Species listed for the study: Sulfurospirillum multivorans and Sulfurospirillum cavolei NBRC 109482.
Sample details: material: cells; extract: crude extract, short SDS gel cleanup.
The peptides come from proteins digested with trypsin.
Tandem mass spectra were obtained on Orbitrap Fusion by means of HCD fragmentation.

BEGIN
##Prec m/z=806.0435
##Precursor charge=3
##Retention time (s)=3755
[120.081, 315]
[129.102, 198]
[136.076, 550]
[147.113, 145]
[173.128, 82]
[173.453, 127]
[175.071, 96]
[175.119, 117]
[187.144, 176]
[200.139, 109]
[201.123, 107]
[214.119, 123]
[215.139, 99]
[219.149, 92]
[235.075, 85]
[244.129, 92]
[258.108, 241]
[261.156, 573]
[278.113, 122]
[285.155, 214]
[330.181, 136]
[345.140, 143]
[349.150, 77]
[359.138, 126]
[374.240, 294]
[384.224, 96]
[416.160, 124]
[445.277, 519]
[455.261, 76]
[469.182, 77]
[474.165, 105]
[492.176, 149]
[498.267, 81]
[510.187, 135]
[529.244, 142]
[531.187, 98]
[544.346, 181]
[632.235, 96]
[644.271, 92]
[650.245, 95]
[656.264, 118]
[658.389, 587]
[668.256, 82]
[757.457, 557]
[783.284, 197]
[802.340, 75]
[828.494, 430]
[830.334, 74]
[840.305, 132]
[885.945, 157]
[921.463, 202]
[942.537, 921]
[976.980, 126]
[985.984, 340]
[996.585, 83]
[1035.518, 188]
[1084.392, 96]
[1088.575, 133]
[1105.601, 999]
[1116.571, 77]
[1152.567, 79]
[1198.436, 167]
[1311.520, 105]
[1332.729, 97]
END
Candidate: SSTSM(+15.99)SADGPM(+15.99)NLYNAVNVAINK
Certainty: near certain, 99%
Alternatives: none close
Modified residues: oxidation on M5 and oxidation on M11; Calculated monoisotopic mass: 2415.1046 Da; Mass error: +1.7 ppm; Intensity explained: 71%; Bonds covered: 17 of 22; Protein: L-asparagine amidohydrolase (ansA, A0AA86AQI4); Protein's organism: Sulfurospirillum multivorans; Measured neutral mass: 2415.109 Da; Order not fixed by the main ion series: T3-M5, S6-A7, P10-M11
Fragment assignments:
147.113  y1 +K
261.156  y2 +N
374.240  y3 +I
445.277  y4 +A
544.346  y5 +V
658.389  y6 +N
757.457  y7 +V
828.494  y8 +A
942.537  y9 +N
1105.601  y10 +Y
1332.729  y12 +NL
175.071  b2 +SS
510.187  b5 +TSM(+15.99)
668.256  b7 +SA
783.284  b8 +D
840.305  b9 +G
1084.392  b11 +PM(+15.99)
1198.436  b12 +N
1311.520  b13 +L
129.102  y1-H2O
244.129  y2-NH3
1088.575  y10-NH3
258.108  b3-H2O
345.140  b4-H2O
492.176  b5-H2O
650.245  b7-H2O
214.119  VN internal
235.075  SM(+15.99) internal
278.113  YN internal
285.155  NAV internal
349.150  YNA internal
359.138  PM(+15.99)N internal
384.224  AVNV internal
416.160  GPM(+15.99)N internal
136.076  imm(Y)